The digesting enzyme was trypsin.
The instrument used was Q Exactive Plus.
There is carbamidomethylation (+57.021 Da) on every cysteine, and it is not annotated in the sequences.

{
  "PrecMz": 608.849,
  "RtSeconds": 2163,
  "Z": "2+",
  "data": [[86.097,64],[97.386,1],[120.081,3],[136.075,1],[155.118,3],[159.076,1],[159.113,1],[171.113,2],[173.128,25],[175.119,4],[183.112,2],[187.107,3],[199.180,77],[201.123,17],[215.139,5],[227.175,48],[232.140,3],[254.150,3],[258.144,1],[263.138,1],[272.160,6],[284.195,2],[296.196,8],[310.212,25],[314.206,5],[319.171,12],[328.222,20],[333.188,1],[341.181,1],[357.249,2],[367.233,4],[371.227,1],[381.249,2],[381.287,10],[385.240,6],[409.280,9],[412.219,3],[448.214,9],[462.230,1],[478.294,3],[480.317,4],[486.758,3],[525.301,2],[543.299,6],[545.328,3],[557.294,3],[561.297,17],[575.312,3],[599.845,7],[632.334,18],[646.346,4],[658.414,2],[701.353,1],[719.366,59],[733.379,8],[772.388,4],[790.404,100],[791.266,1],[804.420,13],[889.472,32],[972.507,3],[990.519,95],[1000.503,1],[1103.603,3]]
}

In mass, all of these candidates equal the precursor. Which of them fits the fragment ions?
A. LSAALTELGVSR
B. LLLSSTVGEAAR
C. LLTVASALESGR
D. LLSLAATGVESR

LLTVASALESGR, labeled C. Compare the matched b and y ions: 4 for A, 5 for B, 13 for C and 7 for D.

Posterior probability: 99%
Peak labels: 86.097 is imm. L/I; 159.076 is internal-AS; 171.113 is internal-VA; 173.128 is internal-TV-CO; 175.119 is y1; 183.112 is internal-TV-H2O; 199.180 is a2; 201.123 is internal-TV; 215.139 is internal-LT; 227.175 is b2; 232.140 is y2; 254.150 is internal-TVA-H2O; 258.144 is internal-VAS; 272.160 is internal-TVA; 296.196 is internal-LTV-H2O; 310.212 is b3-H2O; 314.206 is internal-LTV; 319.171 is y3; 328.222 is b3; 385.240 is internal-LTVA; 409.280 is b4-H2O; 448.214 is y4; 480.317 is b5-H2O; 486.758 is y10-H2O++; 543.299 is y11-H2O++; 561.297 is y5; 599.845 is precursor-H2O++; 632.334 is y6; 701.353 is y7-H2O; 719.366 is y7; 772.388 is y8-H2O; 790.404 is y8; 889.472 is y9; 972.507 is y10-H2O; 990.519 is y10; 1103.603 is y11